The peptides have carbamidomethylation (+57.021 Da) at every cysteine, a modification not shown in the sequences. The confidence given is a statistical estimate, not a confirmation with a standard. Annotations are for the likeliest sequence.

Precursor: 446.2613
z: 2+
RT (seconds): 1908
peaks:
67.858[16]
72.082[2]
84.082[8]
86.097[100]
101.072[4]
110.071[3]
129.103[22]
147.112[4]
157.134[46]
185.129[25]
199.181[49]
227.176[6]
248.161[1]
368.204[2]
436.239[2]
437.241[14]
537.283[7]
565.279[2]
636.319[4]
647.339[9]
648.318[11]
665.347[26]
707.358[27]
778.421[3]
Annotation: y1 at 147.112, y2 at 248.161, y4 at 436.239, y5 at 537.283, y6 at 665.347, y7 at 778.421, b2 at 227.176, y1-H2O at 129.103, y6-H2O at 647.339, y6-NH3 at 648.318, a2 at 199.181, immonium K-NH3 at 84.082, immonium L/I at 86.097, immonium Q at 101.072
Match: IIQTSTTK 0.99
PTMs: none
Chemical formula: C38H70N10O14
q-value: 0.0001
Taxon: Pseudomonas putida
Order taken from the database: S5-T6

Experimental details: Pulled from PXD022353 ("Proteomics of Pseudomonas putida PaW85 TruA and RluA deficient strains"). Sample origin: Pseudomonas putida KT2440. Recorded for this sample: strain: PaW85 (KT2440 isogenic); material: whole cells; genotype: truA deletion; medium: M9 glucose + casamino acids; time: mid-log phase. enzyme=trypsin. Instrument of acquisition: LTQ Orbitrap XL.